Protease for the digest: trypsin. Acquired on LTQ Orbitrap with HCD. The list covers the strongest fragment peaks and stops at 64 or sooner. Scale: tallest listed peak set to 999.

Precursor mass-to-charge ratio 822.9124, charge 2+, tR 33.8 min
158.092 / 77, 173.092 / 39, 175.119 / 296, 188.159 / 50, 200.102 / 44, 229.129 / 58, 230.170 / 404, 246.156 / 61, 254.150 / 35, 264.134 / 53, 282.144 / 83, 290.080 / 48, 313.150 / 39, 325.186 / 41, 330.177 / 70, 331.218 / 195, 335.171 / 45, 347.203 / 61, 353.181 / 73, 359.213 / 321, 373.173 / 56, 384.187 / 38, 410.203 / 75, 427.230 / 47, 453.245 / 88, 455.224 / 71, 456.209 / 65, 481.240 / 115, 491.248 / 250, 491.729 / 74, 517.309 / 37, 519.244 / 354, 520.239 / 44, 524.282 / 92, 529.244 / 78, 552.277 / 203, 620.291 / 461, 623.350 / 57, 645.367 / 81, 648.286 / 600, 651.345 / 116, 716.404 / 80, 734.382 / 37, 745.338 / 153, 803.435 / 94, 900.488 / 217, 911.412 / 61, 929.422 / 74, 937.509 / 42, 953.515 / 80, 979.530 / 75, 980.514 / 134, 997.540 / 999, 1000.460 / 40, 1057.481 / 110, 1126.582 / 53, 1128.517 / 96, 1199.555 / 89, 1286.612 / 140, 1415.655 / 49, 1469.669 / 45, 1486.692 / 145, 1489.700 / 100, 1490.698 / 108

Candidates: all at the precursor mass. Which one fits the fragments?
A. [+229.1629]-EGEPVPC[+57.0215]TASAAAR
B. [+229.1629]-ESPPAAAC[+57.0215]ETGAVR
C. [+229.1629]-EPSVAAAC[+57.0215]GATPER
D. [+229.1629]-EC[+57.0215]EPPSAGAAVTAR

Answer: D
Matched b and y ions stand at 4 for A, 3 for B, 3 for C and 20 for D.

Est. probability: 99%
Labelled peaks: y1-NH3 158.092, internal TA 173.092, y1 175.119, internal AGA 200.102, y2-NH3 229.129, cleaved tag 230.170, y2 246.156, internal PPS-H2O 264.134, internal PPS 282.144, internal C[+57.0215]E 290.080, internal PSAG 313.150, y3-NH3 330.177, a1 331.218, y3 347.203, internal PPSA 353.181, b1 359.213, internal PSAGA 384.187, internal PPSAG 410.203, internal PSAGAA 455.224, internal PPSAGA 481.240, a2 491.248, y5 517.309, b2 519.244, a3 620.291, y7 645.367, b3 648.286, y8 716.404, b4 745.338, y9 803.435, y10 900.488, b6-H2O 911.412, b6 929.422, y11-H2O 979.530, y11-NH3 980.514, y11 997.540, b7 1000.460, b8 1057.481, y12 1126.582, b9 1128.517, b10 1199.555, y13 1286.612